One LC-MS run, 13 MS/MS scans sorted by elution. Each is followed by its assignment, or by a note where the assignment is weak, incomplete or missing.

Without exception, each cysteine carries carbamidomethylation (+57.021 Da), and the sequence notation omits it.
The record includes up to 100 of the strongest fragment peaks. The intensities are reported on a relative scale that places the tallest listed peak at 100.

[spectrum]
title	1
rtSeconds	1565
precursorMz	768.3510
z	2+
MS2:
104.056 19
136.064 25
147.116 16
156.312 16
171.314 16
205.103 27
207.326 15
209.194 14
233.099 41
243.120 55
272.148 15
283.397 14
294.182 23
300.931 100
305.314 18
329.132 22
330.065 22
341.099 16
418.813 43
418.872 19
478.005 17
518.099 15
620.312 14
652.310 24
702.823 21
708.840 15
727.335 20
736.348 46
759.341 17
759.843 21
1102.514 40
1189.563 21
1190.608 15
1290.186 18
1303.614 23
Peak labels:
147.116,y1 +K
294.182,y2 +F
1102.514,y9
1189.563,y10 +S
702.823,y12++ +TN
233.099,b2 +MT
329.132,b3-H2O
205.103,a2
736.348,p-CH4SO++
759.341,p-H2O++
104.056,immonium M
759.843,p-H2O++ 13C
Plausible peptides:
#1 MTNSSTEM[Oxidation]TDKFK - 90%
Theoretical neutral mass: 1534.6643 Da
Share of listed intensity explained: 36%
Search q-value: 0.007
Protein: Signal recognition particle receptor FtsY (ftsY, A0A1D2KXM9)
Precursor neutral mass: 1534.687 Da
Order not fixed by the main ion series: S5-K11

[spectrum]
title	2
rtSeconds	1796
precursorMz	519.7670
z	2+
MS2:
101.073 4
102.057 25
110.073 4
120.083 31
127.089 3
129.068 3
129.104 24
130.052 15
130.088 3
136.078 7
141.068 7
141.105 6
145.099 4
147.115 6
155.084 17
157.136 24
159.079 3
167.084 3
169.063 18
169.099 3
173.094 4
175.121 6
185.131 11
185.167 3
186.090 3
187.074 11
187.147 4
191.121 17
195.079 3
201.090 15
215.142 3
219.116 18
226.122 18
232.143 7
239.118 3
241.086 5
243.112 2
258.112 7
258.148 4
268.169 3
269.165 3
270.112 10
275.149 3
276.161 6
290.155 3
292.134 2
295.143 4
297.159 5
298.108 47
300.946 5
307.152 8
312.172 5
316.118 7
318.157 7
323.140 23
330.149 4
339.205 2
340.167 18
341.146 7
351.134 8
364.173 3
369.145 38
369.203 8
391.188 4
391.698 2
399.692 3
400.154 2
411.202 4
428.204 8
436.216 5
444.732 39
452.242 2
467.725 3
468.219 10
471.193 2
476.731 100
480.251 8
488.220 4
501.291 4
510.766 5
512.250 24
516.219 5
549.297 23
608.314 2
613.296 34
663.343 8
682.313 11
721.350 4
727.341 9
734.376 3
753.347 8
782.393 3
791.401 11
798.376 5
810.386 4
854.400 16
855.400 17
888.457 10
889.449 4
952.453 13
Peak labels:
147.115,y1 +K
276.161,y2 +E
391.188,y3 +D
682.313,y5 +YQ
753.347,y6 +A
854.400,y7 +T
185.131,b2 +AL
129.104,y1-H2O
130.088,y1-NH3
258.148,y2-H2O
268.169,b3-H2O
339.205,b4-H2O
157.136,a2
510.766,p-H2O++
101.073,immonium Q
102.057,immonium E
136.078,immonium Y
Plausible peptides:
#1 ALTAYQDEK - 90%
Theoretical neutral mass: 1037.5029 Da
Share of listed intensity explained: 16%
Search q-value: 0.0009
Precursor neutral mass: 1037.519 Da
Order not fixed by the main ion series: A1-L2, Y5-Q6
Probable second peptide in the scan: EGEAFAPGANPM[Oxidation]HGR, 3+, precursor 519.58. Ions: y1 175.121, b2 187.074, y2 232.143, b3 316.118, y3 369.203, y5 613.296, y6 727.341, y7 798.376, y8 855.400, y9 952.453

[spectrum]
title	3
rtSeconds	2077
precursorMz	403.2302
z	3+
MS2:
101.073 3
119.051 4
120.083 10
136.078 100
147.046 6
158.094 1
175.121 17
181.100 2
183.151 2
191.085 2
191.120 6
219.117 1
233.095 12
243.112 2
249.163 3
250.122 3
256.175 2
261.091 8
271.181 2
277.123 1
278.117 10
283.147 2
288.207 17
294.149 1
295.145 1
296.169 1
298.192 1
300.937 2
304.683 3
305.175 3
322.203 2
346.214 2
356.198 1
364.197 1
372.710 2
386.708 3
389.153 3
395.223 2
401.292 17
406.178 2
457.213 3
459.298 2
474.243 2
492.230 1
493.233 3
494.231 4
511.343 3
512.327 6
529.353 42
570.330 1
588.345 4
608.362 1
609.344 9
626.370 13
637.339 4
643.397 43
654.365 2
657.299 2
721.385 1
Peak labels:
721.385,y6
588.345,b5
356.198,b3-H2O
570.330,b5-H2O
249.163,a2
346.214,a3
136.078,immonium Y
Plausible peptides:
#1 YLPLTETDKK - 40%
Precursor neutral mass: 1206.669 Da

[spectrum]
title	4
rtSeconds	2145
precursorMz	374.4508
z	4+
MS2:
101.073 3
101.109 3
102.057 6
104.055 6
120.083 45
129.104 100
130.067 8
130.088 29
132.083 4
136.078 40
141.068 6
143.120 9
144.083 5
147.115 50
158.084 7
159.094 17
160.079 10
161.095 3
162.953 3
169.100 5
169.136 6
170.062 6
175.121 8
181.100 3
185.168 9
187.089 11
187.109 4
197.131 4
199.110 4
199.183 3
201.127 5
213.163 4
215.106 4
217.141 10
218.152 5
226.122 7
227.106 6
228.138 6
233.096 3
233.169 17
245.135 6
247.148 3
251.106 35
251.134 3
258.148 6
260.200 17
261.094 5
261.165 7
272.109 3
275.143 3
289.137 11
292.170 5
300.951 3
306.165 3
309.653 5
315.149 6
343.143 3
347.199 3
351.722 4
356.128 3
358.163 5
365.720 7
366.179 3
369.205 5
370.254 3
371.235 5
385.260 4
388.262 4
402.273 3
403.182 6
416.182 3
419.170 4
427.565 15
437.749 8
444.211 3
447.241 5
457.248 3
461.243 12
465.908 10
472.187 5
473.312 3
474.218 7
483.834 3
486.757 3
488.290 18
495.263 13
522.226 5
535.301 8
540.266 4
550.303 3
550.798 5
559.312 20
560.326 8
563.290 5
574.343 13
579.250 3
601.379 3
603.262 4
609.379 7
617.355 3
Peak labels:
147.115,y1 +K
260.200,y2 +L
388.262,y3 +Q
574.343,y4 +W
351.722,y5++ +K
437.749,y7++ +GD
292.170,y7+++
495.263,y8++ +D
559.312,y9++ +K
427.565,y10+++ +Y
465.908,y11+++ +D
215.106,b2 +VD
129.104,y1-H2O
130.088,y1-NH3
371.235,y3-NH3
550.303,y9-H2O++
550.798,y9-NH3++
187.109,a2
416.182,KDGD internal
522.226,DYKD internal
101.073,immonium Q
101.109,immonium K
136.078,immonium Y
159.094,immonium W
Plausible peptides:
#1 VDYKDGDKWQLK - 99%
Theoretical neutral mass: 1493.7514 Da
Share of listed intensity explained: 44%
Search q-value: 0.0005
Protein: Alpha,alpha-phosphotrehalase (treC, A0A1D2LT62)
Precursor neutral mass: 1493.774 Da
Order not fixed by the main ion series: G6-D7

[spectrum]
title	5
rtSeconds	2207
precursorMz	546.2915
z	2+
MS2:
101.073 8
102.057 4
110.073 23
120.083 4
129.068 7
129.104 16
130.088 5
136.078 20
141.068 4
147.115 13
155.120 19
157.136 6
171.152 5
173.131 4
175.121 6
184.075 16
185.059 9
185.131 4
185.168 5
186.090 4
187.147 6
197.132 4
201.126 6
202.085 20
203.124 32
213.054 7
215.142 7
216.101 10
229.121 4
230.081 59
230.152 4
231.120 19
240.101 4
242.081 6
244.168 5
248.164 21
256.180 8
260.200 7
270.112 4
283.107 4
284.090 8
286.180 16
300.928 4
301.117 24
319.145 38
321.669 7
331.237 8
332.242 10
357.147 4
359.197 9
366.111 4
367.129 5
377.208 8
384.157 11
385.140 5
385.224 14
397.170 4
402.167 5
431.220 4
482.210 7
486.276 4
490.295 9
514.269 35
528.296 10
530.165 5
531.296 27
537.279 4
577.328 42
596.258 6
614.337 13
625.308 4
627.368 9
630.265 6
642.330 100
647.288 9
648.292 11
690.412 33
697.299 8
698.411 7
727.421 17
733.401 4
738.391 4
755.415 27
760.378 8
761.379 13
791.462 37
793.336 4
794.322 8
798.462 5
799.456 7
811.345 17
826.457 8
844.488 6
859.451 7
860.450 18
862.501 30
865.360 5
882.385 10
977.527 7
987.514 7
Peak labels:
147.115,y1 +K
248.164,y2 +T
377.208,y3 +E
490.295,y4 +L
577.328,y5 +S
690.412,y6 +I
791.462,y7 +T
862.501,y8 +A
977.527,y9 +D
230.081,b2 +ND
301.117,b3 +A
402.167,b4 +T
129.104,y1-H2O
130.088,y1-NH3
230.152,y2-H2O
359.197,y3-H2O
844.488,y8-H2O
213.054,b2-NH3
283.107,b3-H2O
284.090,b3-NH3
384.157,b4-H2O
385.140,b4-NH3
202.085,a2
286.180,ATI internal
431.220,SLET internal
102.057,immonium E
Plausible peptides:
#1 NDATISLETK - 99%
Theoretical neutral mass: 1090.5506 Da
Share of listed intensity explained: 34%
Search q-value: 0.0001
Protein: 5-amino-6-ribitylamino-2,4(1H, 3H)-pyrimidinedione 5'-phosphate phosphatase (Promiscuous) (ribZC, A0A1D2KYN2)
Precursor neutral mass: 1090.568 Da
Order not fixed by the main ion series: none
Probable second peptide in the scan: RVEEQLANTNYHY, 3+, precursor 546.27. Ions: b2 256.180, y2 319.145, b3 385.224, y3 482.210, b4 514.269, y4 596.258, b5 642.330, y5 697.299, b6 755.415, y6 811.345, b7 826.457, y7 882.385

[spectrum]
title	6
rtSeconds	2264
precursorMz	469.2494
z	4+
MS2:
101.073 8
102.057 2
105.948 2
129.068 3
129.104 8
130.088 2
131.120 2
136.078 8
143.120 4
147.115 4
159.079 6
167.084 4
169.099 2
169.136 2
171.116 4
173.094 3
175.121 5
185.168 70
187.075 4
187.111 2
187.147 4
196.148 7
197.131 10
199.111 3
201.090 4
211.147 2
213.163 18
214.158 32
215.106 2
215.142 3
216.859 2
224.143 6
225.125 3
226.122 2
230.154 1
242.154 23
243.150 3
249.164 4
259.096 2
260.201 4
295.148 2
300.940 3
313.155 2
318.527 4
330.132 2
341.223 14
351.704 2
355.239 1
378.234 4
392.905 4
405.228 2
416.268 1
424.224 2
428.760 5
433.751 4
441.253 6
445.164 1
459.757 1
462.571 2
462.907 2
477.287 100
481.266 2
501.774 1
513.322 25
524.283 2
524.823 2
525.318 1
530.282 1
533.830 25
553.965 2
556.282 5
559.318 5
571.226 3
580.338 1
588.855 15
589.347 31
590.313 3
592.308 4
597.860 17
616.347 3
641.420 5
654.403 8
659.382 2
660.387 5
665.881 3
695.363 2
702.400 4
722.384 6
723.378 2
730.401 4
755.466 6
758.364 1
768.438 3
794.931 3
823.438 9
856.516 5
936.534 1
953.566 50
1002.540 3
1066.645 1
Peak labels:
147.115,y1 +K
260.201,y2 +L
660.387,y5 +RDE
1002.540,y9
501.774,y9++
616.347,y11++ +TK
665.881,y12++ +V
730.401,y13++ +E
794.931,y14++ +E
530.282,y14+++
553.965,y15+++ +A
592.308,y16+++ +D
215.106,b2 +VD
129.104,y1-H2O
130.088,y1-NH3
187.111,a2
102.057,immonium E
Plausible peptides:
#1 VDAEEVTKAEAARDELK - 90%
Theoretical neutral mass: 1872.9429 Da
Share of listed intensity explained: 7%
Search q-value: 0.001
Protein: Chaperone protein DnaK (dnaK, A0A1D2KP24)
Precursor neutral mass: 1872.968 Da
Order not fixed by the main ion series: T7-K8, A9-A12, R13-E15
Probable second peptide in the scan: VIQIPTNKPIQR, 3+, precursor 469.63. Ions: y1 175.121, b2 213.163, b3 341.223, y3 416.268, y4 513.322, y5 641.420, y6 755.466, y7 856.516, y8 953.566

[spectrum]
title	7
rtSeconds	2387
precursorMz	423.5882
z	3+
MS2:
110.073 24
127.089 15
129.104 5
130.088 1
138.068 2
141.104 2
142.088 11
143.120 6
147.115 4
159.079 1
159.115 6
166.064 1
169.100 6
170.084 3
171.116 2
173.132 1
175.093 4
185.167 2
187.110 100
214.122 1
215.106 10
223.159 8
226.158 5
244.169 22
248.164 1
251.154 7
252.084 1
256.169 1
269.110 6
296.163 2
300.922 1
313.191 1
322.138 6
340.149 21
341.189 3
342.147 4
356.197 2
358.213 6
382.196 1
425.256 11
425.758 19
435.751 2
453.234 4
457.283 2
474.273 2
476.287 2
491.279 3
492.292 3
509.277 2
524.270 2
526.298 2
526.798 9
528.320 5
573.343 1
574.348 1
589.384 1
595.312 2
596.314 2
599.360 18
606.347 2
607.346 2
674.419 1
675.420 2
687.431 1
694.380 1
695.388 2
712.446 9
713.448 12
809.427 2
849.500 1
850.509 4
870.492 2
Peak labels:
476.287,y4
870.492,y8
435.751,y8++
492.292,y9++ +I
187.110,b2 +SV
169.100,b2-H2O
159.115,a2
110.073,immonium H
Plausible peptides:
#1 SVVISGHIITSR - 90%
Theoretical neutral mass: 1267.7248 Da
Share of listed intensity explained: 33%
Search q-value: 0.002
Protein: DJ-1 family protein (BTBSAS_160024, A0A1D2LN42)
Precursor neutral mass: 1267.743 Da
Order not fixed by the main ion series: S1-V2, S5-I8, I9-R12
Probable second peptide in the scan: DVAMHIAAVNPK, 3+, precursor 422.57. Ions: y1 147.115, b2 215.106, y2 244.169, y3 358.213, y4 457.283, y5 528.320, y6 599.360, y7 712.446

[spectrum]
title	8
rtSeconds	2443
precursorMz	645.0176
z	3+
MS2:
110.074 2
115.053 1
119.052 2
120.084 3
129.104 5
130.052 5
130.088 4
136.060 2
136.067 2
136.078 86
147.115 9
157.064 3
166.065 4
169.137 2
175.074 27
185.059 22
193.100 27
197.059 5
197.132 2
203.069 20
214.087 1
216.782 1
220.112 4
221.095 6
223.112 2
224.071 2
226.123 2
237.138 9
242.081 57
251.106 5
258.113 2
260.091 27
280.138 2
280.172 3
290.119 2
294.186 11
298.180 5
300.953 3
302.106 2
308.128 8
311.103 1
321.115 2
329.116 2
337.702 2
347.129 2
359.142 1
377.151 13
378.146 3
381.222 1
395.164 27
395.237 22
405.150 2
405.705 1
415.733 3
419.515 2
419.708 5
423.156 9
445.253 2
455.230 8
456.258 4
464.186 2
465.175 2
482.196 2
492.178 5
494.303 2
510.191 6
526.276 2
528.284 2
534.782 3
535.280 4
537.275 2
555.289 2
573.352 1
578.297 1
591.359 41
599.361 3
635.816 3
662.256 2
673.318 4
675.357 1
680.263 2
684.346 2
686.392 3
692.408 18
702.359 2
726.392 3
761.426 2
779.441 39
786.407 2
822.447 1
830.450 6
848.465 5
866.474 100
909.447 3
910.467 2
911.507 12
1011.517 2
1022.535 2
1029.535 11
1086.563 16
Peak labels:
147.115,y1 +K
294.186,y2 +F
395.237,y3 +T
494.303,y4 +V
591.359,y5 +P
692.408,y6 +T
779.441,y7 +S
866.474,y8 +S
1029.535,y9 +Y
1086.563,y10 +G
129.104,y1-H2O
130.088,y1-NH3
573.352,y5-H2O
337.702,y6-H2O++
761.426,y7-H2O
381.222,y7-H2O++
848.465,y8-H2O
534.782,y10-H2O++
578.297,y11-H2O++
635.816,y12-H2O++
157.064,SS-H2O internal
169.137,PV-CO internal
175.074,SS internal
185.059,DS-H2O internal
193.100,GY-CO internal
197.132,PV internal
203.069,DS internal
221.095,GY internal
223.112,YS-CO internal
242.081,DSG-H2O internal
251.106,YS internal
260.091,DSG internal
280.172,TPV-H2O internal
290.119,SGY-H2O internal
298.180,TPV internal
308.128,SGY internal
395.164,SGYS internal
423.156,DSGY internal
445.253,PVTF internal
120.084,immonium F
136.078,immonium Y
535.280,y10-H2O++ 13C
Plausible peptides:
#1 ALAFLKDSGYSSTPVTFK at M+1 - 90%
Theoretical neutral mass: 1931.0040 Da
Share of listed intensity explained: 78%
Precursor neutral mass: 1932.031 Da (M+1 peak)
Order not fixed by the main ion series: A1-S8

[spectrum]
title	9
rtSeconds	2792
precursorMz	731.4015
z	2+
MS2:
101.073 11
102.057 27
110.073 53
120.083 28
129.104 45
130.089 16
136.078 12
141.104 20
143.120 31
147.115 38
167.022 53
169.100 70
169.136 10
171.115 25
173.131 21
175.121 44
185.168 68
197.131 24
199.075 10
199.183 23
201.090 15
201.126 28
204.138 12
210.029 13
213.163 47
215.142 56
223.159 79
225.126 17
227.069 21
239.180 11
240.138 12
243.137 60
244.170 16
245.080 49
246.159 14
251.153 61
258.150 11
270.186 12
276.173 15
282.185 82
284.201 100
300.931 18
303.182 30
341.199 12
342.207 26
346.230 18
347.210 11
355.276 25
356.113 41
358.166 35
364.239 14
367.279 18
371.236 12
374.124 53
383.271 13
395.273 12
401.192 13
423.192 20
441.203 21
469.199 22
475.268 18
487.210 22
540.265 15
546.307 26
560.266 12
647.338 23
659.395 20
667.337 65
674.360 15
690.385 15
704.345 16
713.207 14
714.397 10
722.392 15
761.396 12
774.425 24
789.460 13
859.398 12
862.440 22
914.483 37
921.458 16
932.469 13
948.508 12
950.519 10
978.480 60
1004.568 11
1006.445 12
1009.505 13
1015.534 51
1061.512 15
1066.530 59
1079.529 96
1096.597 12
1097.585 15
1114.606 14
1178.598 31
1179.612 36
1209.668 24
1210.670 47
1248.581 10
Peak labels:
175.121,y1 +R
276.173,y2 +T
347.210,y3 +A
475.268,y4 +Q
546.307,y5 +A
659.395,y6 +L
774.425,y7 +D
921.458,y8 +M[Oxidation]
978.480,y9 +G
1079.529,y10 +T
540.265,y10++
1178.598,y11 +V
171.115,b2 +LG
284.201,b3 +I
383.271,b4 +V
914.483,y9-CH4SO
1015.534,y10-CH4SO
1061.512,y10-H2O
1114.606,y11-CH4SO
1097.585,b11-H2O
143.120,a2
355.276,a4
722.392,p-H2O++
240.138,VTG-H2O internal
258.150,VTG internal
270.186,GIV internal
371.236,GIVT internal
101.073,immonium Q
Plausible peptides:
#1 LGIVTGM[Oxidation]DLAQATR - 99%
Theoretical neutral mass: 1460.7657 Da
Share of listed intensity explained: 28%
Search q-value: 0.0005
Protein: Divalent metal cation transporter MntH (mntH, A0A1D2KA37)
Precursor neutral mass: 1460.788 Da
Order not fixed by the main ion series: L1-G2

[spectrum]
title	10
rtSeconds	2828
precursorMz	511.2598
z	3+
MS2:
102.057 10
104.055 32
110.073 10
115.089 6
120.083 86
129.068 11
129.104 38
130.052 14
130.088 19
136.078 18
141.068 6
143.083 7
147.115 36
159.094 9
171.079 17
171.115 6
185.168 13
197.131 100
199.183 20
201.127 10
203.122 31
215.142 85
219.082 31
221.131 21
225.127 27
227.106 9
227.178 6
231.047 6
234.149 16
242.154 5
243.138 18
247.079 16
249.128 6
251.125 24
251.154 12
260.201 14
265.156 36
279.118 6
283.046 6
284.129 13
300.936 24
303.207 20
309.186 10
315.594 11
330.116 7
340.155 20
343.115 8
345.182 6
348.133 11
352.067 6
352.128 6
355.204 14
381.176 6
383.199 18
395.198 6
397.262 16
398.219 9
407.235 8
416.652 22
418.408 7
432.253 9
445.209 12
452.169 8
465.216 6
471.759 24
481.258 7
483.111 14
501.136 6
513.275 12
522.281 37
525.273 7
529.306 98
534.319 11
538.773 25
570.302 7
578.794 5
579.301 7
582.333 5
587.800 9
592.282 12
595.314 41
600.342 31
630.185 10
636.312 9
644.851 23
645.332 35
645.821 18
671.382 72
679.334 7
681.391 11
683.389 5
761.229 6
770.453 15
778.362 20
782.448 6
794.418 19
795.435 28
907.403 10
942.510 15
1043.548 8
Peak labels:
147.115,y1 +K
260.201,y2 +L
397.262,y3 +H
534.319,y4 +H
681.391,y5 +F
795.435,y6 +N
398.219,y6++
942.510,y7 +F
471.759,y7++
1043.548,y8 +T
522.281,y8++
587.800,y9++ +M
243.138,b2 +EL
129.104,y1-H2O
130.088,y1-NH3
513.275,y8-H2O++
578.794,y9-H2O++
636.312,y10-H2O++
225.127,b2-H2O
340.155,b3-H2O
102.057,a1
215.142,a2
104.055,immonium M
110.073,immonium H
120.083,immonium F
579.301,y9-H2O++ 13C
Plausible peptides:
#1 ELDMTFNFHHLK - 99%
Theoretical neutral mass: 1530.7289 Da
Share of listed intensity explained: 33%
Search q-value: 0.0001
Protein: Alpha,alpha-phosphotrehalase (treC, A0A1D2LT62)
Precursor neutral mass: 1530.758 Da
Order not fixed by the main ion series: E1-L2

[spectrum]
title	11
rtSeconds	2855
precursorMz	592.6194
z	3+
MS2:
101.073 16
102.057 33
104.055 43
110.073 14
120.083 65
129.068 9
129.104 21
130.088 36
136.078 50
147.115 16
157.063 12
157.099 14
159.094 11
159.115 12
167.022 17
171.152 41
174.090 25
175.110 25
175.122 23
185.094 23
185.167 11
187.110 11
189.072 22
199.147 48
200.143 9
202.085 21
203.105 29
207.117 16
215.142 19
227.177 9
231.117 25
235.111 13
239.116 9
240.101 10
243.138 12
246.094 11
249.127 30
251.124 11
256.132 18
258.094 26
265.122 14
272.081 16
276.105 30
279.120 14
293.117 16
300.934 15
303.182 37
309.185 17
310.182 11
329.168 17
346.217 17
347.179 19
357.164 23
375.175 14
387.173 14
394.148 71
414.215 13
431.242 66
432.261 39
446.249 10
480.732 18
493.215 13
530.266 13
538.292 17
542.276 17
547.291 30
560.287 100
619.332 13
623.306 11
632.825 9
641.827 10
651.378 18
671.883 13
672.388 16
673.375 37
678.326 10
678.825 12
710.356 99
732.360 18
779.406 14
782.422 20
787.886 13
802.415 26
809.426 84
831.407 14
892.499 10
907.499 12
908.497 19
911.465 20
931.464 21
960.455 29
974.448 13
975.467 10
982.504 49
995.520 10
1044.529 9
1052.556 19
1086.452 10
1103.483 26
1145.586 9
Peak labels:
175.122,y1 +R
303.182,y3 +GA
431.242,y4 +Q
560.287,y5 +E
673.375,y6 +I
802.415,y7 +E
931.464,y8 +E
1145.586,y10 +TL
641.827,y11++ +H
787.886,y13++ +YE
831.407,y14++ +S
202.085,b2 +NS
974.448,b8
1103.483,b9 +E
414.215,y4-NH3
542.276,y5-H2O
632.825,y11-H2O++
1086.452,b9-NH3
174.090,a2
101.073,immonium Q
102.057,immonium E
110.073,immonium H
136.078,immonium Y
Plausible peptides:
#1 NSYEHTLEEIEQGAR - 99%
Theoretical neutral mass: 1774.8122 Da
Share of listed intensity explained: 27%
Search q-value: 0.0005
Protein: Nitric oxide synthase oxygenase (CNY62_08175, A0A1D2KTT3)
Precursor neutral mass: 1774.836 Da
Order not fixed by the main ion series: Y3-E4, T6-L7, G13-A14
Probable second peptide in the scan: TTAEMIDLYK, 2+, precursor 592.81. Ions: y1 147.115, b2 203.105, y2 310.182, y4 538.292, y5 651.378, y6 782.422, y7 911.465, y8 982.504

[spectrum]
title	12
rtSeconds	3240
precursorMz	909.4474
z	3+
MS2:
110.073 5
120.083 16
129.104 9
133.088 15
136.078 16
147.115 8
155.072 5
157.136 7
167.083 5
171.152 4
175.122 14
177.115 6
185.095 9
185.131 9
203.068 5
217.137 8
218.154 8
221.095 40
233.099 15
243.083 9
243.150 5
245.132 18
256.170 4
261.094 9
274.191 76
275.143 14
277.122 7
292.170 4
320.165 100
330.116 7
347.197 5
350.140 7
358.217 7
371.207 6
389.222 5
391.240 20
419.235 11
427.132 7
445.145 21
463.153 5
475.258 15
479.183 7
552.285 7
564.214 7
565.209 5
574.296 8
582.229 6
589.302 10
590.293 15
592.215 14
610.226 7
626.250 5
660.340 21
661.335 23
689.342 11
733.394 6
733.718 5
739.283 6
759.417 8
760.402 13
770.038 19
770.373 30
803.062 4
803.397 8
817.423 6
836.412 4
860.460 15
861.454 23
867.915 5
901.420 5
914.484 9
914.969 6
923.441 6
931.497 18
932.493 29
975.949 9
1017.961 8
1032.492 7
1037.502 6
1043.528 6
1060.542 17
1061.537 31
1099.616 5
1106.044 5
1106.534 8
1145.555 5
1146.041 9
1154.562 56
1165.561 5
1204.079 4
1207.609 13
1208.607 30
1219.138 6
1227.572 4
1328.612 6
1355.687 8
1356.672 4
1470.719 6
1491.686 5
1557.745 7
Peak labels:
175.122,y1 +R
274.191,y2 +V
389.222,y3 +D
552.285,y4 +Y
689.342,y5 +H
836.412,y6 +F
923.441,y7 +S
1037.502,y8 +N
1165.561,y9 +Q
1328.612,y10 +Y
1491.686,y11 +Y
867.915,y13++ +KD
975.949,y15++ +TD
1032.492,y16++ +I
1154.562,y18++ +PF
1204.079,y19++ +V
803.062,y19+++
221.095,b2 +YG
320.165,b3 +V
419.235,b4 +V
371.207,y3-H2O
1145.555,y18-H2O++
1146.041,y18-NH3++
292.170,a3
391.240,a4
256.170,GVV internal
358.217,PFI internal
574.296,PFITD internal
110.073,immonium H
120.083,immonium F
136.078,immonium Y
803.397,y19+++ 13C
Plausible peptides:
#1 YGVVPFITDKDYYQNSFHYDVR - 99%
Theoretical neutral mass: 2725.2813 Da
Share of listed intensity explained: 41%
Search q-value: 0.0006
Protein: Anaerobic ribonucleoside-triphosphate reductase (nrdD, A0A291BWD3)
Precursor neutral mass: 2725.320 Da
Order not fixed by the main ion series: Y1-G2, P5-F6, T8-D9, K10-D11
Probable second peptide in the scan: EMSDFFEATVANGAEAK, 2+, precursor 908.92. Ions: y1 147.115, y2 218.154, b2 261.094, y3 347.197, b4 463.153, y5 475.258, y6 589.302, b5 610.226, y7 660.340, y9 860.460, y10 931.497, y11 1060.542, y12 1207.609

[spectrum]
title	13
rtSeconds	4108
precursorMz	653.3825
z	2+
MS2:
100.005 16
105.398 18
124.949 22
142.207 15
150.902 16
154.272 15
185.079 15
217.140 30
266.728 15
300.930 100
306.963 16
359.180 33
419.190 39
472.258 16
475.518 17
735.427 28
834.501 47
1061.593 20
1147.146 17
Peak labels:
735.427,y6
1061.593,y9 +NIV
359.180,b3 +MIN
472.258,b4 +I
217.140,a2
Plausible peptides:
#1 MINIVSVLFNR - 90%
Theoretical neutral mass: 1304.7275 Da
Share of listed intensity explained: 26%
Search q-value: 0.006
Protein: DUF1269 domain-containing protein (BTBSAS_230019, A0A1D2KAT2)
Precursor neutral mass: 1304.750 Da
Order not fixed by the main ion series: M1-I2, S6-R11

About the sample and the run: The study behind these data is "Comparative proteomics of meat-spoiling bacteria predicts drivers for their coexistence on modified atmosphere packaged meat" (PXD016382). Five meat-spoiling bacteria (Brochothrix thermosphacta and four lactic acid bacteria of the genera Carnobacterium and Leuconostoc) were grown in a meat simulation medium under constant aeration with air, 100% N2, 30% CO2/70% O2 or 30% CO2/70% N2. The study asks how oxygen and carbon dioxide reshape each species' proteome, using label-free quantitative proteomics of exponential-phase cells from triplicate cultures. Recorded for this sample: material: bacterial cells; medium: meat simulation medium; time: exponential growth phase. The digesting enzyme was trypsin. Fragmentation by HCD; spectra measured on Q Exactive HF-X.